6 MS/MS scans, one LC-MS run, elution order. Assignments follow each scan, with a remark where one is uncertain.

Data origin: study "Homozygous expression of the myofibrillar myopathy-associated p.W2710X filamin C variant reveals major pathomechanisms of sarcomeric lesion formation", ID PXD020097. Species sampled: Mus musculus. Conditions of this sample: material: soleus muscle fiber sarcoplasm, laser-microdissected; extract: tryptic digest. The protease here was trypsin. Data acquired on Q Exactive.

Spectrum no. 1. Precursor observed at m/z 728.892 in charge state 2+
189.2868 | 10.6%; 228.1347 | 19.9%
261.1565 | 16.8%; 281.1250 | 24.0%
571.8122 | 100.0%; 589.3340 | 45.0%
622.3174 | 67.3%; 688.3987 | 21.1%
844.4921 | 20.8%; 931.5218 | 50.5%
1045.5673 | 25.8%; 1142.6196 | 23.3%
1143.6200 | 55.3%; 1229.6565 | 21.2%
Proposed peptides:
1. INSPNSK(+27.99)VNTLNK - 90%
Explained intensity: 69%
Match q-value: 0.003
Protein: Trifunctional enzyme subunit alpha, mitochondrial (Hadha, Q8BMS1)
Position in protein: 54-66
Fragment matches: {"y10 2+": 571.8122, "y8": 931.5218, "y5": 589.3340, "y9": 1045.5673, "y10": 1142.6196, "y11": 1229.6565, "y6": 688.3987, "y7": 844.4921, "b2": 228.1347, "y2": 261.1565}

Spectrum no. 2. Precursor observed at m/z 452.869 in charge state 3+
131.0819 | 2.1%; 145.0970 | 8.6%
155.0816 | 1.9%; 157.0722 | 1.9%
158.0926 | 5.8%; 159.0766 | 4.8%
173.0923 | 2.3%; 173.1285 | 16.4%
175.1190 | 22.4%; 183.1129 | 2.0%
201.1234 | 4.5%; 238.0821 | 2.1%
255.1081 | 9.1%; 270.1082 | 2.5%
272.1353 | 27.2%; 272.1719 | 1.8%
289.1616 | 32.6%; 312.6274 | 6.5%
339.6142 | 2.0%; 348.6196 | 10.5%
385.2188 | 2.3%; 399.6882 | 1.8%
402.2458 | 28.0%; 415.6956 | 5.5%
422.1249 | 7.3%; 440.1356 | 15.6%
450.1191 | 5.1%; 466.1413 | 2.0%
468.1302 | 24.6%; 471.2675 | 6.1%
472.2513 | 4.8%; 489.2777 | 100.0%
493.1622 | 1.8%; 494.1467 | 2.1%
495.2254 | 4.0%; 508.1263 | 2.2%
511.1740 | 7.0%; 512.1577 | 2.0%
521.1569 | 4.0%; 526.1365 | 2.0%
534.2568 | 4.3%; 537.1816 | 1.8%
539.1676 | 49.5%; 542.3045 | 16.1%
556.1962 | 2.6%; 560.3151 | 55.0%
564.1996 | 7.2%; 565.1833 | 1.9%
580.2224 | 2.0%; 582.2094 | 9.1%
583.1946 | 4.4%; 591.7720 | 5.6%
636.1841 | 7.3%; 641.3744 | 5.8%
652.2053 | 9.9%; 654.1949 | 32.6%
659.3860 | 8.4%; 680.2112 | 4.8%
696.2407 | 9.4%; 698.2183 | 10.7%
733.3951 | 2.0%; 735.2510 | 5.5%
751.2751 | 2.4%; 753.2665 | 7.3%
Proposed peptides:
1. ATDAEADVASLNR with an aluminium ion in place of three protons (+23.958 Da); the site is not settled - 90%
Fragment matches: {"y4": 489.2777, "y5": 560.3151, "y2": 289.1616, "y3": 402.2458, "y2-NH3": 272.1353, "y1": 175.1190, "internal SL-CO": 173.1285, "y5-H2O": 542.3045, "b7": 698.2183, "a2": 145.0970, "y6": 659.3860, "y4-H2O": 471.2675, "y1-NH3": 158.0926, "y6-H2O": 641.3744, "b7-H2O": 680.2112, "internal AS": 159.0766, "y4-NH3": 472.2513, "internal SL": 201.1234, "b3-H2O": 270.1082, "y3-NH3": 385.2188, "b2": 173.0923, "internal AS-CO": 131.0819, "internal SL-H2O": 183.1129, "b2-H2O": 155.0816, "y7 2+": 399.6882}

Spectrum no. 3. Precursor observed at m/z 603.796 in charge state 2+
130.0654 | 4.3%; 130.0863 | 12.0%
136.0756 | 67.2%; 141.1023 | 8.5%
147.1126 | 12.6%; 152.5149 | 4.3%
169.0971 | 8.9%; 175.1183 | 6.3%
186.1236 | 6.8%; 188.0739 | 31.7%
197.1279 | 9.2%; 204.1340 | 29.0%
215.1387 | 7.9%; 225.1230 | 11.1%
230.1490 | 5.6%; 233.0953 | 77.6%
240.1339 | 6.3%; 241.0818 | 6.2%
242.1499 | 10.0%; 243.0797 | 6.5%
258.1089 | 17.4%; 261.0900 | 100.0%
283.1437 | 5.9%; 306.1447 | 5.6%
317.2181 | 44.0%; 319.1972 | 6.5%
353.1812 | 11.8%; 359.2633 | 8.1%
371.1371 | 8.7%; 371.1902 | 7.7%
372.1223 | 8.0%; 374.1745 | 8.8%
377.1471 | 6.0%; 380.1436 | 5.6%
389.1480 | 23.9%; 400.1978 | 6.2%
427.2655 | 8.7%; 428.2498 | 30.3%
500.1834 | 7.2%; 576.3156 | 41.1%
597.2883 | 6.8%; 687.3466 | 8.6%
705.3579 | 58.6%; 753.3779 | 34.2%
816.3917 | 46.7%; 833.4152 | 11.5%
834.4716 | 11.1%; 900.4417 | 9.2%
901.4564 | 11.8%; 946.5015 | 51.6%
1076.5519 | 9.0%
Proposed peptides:
1. MELQEMQLK(+57.02) - 60%
Fragment matches: {"b2": 261.0900, "a2": 233.0953, "y5": 705.3579, "y7": 946.5015, "y6-NH3": 816.3917, "y2": 317.2181, "y4": 576.3156, "y3-NH3": 428.2498, "y1": 204.1340, "internal QEM": 389.1480, "internal QE": 258.1089, "y5 2+": 353.1812, "y6": 833.4152, "internal LQ": 242.1499, "b3": 374.1745, "internal QEM-H2O": 371.1371, "y3-H2O": 427.2655, "y5-H2O": 687.3466, "internal ELQ": 371.1902, "y1-H2O": 186.1236, "b2-H2O": 243.0797}

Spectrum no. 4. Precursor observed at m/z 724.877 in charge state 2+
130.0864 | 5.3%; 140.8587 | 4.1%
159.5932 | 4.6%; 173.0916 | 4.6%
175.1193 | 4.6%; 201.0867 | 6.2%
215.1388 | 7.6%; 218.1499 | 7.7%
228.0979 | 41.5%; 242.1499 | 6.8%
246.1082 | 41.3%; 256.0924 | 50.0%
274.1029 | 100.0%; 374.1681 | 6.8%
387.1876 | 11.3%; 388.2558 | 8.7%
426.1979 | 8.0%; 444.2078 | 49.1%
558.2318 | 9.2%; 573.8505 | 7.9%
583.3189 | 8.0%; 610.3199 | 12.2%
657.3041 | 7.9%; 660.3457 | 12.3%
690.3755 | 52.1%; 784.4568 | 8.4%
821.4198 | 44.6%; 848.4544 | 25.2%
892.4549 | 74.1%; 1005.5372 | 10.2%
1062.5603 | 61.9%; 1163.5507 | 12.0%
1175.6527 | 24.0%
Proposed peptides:
1. (+57.02)-SEIGIAMGSGTAVAK - 60%
2. SE(+57.02)IGIAMGSGTAVAK - 10%
The peaks do not settle the modification site.
Fragment matches, assuming the first: {"b2": 274.1029, "y10": 892.4549, "y12": 1062.5603, "y8": 690.3755, "b2-H2O": 256.0924, "b4": 444.2078, "y9": 821.4198, "a2": 246.1082, "y13": 1175.6527, "b6-H2O": 610.3199, "b3": 387.1876, "y11": 1005.5372, "y4": 388.2558, "b4-H2O": 426.1979, "y2": 218.1499, "internal GIA": 242.1499, "y1-NH3": 130.0864, "internal TA": 173.0916}

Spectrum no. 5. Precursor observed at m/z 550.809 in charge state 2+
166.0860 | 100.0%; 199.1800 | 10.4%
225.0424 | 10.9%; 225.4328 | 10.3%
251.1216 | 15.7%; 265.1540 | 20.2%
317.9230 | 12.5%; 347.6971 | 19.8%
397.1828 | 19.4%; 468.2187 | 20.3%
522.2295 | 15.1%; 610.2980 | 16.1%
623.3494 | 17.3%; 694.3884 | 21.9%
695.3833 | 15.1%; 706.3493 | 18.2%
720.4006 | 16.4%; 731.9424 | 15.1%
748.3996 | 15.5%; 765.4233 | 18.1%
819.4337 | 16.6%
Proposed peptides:
1. LLGPQNAAAVF - 99%
Explained intensity: 56%
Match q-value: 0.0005
Protein: Myotilin (Myot, Q9JIF9)
Position in protein: 188-198
Peptide ends: one end was not made by the enzyme
Fragment matches: {"y1": 166.0860, "b7": 694.3884, "y2": 265.1540, "internal GPQN": 397.1828, "b8": 765.4233, "b6": 623.3494, "b9-NH3": 819.4337, "b8-NH3": 748.3996, "a2": 199.1800}

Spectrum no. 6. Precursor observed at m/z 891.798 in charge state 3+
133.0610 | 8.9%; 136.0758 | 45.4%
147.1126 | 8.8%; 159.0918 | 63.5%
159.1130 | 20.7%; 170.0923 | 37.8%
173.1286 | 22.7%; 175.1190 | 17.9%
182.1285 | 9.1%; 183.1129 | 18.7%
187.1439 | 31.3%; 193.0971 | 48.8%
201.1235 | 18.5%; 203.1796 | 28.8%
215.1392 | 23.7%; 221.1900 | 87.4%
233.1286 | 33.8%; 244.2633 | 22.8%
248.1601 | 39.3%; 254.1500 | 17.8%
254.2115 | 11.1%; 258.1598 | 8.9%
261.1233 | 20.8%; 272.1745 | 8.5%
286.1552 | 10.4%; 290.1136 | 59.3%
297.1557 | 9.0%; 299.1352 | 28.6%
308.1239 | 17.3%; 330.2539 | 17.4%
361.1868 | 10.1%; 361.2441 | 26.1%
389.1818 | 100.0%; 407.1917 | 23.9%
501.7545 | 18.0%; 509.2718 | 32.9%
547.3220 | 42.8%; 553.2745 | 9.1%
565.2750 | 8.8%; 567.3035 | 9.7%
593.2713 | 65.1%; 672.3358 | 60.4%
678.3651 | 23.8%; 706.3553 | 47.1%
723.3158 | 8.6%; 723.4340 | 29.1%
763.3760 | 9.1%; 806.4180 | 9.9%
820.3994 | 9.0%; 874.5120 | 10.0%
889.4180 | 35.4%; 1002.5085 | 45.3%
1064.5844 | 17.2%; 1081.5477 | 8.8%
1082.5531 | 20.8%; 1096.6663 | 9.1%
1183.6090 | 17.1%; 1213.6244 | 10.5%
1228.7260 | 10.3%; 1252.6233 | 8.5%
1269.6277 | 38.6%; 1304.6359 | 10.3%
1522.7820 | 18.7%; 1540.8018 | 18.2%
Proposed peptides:
1. (+57.02)-YSVWIGGSILASLSTFQQMWITK - 75%
Fragment matches: {"b3-H2O": 389.1818, "b4": 593.2713, "immonium W": 159.0918, "b2-H2O": 290.1136, "a1": 193.0971, "b5": 706.3553, "immonium Y": 136.0758, "b9-H2O": 1002.5085, "y4": 547.3220, "y2": 248.1601, "y10": 1269.6277, "b8-H2O": 889.4180, "internal IT-CO": 187.1439, "y3": 361.2441, "b3": 407.1917, "y5": 678.3651, "internal IT": 215.1392, "internal SI-CO": 173.1286, "internal SI-H2O": 183.1129, "y13-H2O": 1522.7820, "internal SI": 201.1235, "b2": 308.1239, "internal VW": 286.1552, "y6": 806.4180, "b6": 763.3760, "b7": 820.3994, "internal VW-CO": 258.1598, "a4": 565.2750, "y8": 1081.5477, "y1": 147.1126}